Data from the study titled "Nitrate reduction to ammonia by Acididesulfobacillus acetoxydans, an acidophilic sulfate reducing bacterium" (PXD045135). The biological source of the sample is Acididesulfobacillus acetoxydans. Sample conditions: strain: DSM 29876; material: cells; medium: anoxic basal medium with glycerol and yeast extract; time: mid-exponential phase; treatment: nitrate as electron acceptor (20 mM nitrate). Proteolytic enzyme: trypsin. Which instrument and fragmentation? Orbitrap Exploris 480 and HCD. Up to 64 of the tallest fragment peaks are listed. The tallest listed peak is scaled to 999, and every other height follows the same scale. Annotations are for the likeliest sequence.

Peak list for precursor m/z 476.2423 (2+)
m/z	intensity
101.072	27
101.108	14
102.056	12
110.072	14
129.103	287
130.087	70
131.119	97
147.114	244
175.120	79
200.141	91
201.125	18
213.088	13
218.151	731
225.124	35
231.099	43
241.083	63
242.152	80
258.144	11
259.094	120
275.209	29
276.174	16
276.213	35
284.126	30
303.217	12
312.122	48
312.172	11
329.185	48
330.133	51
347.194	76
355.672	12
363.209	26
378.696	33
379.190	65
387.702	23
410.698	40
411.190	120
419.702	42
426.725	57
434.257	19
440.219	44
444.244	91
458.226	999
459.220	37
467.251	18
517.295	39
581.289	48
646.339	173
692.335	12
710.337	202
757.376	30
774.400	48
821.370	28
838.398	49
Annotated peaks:
- y1, 175.120
- y2, 303.217
- y3, 434.257
- y4, 581.289
- y5, 710.337
- y5²⁺, 355.672
- y6, 838.398
- y6²⁺, 419.702
- b2, 242.152
- y4-CH4SO, 517.295
- y5-CH4SO, 646.339
- y6-CH4SO, 774.400
- y6-NH3, 821.370
- y6-CH4SO²⁺, 387.702
- y6-H2O²⁺, 410.698
- y6-NH3²⁺, 411.190
- b2-NH3, 225.124
- parent-CH4SO²⁺, 444.244
- immonium Q, 101.072
- immonium K, 101.108
- immonium E, 102.056
Putative peptide: LQEM(+15.99)MKR
Reliability: 95%
Modified residues: oxidation on M4 | Elemental formula: C38H70N12O12S2 | Calculated mass: 950.4678 Da | Mass error: +2.4 ppm | Bond coverage: 6 of 6 | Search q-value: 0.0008 | Organism: Acididesulfobacillus acetoxydans | Measured neutral mass: 950.470 Da | Order not fixed by the main ion series: none